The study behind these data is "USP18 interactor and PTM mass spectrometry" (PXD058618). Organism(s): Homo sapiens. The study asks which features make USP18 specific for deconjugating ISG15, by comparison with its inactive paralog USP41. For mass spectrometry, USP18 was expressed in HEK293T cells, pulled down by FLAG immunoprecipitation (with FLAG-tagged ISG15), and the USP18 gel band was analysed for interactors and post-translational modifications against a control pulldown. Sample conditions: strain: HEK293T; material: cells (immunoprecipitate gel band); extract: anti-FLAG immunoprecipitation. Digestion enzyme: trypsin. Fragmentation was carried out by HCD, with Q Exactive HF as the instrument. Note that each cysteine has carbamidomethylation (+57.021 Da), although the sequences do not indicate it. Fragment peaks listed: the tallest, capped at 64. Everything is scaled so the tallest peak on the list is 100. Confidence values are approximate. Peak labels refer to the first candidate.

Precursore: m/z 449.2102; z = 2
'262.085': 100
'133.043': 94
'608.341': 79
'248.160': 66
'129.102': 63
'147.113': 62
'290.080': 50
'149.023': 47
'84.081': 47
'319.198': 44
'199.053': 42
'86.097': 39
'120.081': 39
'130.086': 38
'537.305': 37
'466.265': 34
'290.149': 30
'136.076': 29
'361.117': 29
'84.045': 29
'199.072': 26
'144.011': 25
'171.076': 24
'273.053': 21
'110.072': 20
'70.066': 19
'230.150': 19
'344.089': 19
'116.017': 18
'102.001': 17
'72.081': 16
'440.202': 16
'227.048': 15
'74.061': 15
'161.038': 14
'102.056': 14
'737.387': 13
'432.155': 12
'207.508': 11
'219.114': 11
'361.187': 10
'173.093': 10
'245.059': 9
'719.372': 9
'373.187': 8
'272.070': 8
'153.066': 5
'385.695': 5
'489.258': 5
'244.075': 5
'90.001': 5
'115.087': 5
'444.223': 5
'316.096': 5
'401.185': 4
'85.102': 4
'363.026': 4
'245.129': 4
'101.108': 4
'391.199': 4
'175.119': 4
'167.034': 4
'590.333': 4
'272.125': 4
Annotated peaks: 147.113 is y(1) +K, 248.160 is y(2) +T, 319.198 is y(3) +A, 466.265 is y(4) +F, 537.305 is y(5) +A, 608.341 is y(6) +A, 737.387 is y(7) +E, 290.080 is b(2) +CE, 361.117 is b(3) +A, 432.155 is b(4) +A, 129.102 is y(1)-H2O, 130.086 is y(1)-NH3, 230.150 is y(2)-H2O, 590.333 is y(6)-H2O, 719.372 is y(7)-H2O, 272.070 is b(2)-H2O, 133.043 is a(1), 262.085 is a(2), 440.202 is p-H2O^2, 173.093 is internal-AT, 219.114 is internal-AF, 272.125 is internal-EAA, 290.149 is internal-AAF, 361.187 is internal-AAFA, 391.199 is internal-AFAT, 74.061 is Imm-T, 84.045 is Imm-E-H2O, 84.081 is Imm-K-NH3, 101.108 is Imm-K, 102.056 is Imm-E, 120.081 is Imm-F
Proposed peptide: CEAAFATK (99%)
PTMs: only the fixed ones
Error: -0.4 ppm
Share of listed intensity explained: 67%
Backbone bonds with an ion: 7 of 7
From protein: Myc-associated zinc finger protein (MAZ, P56270)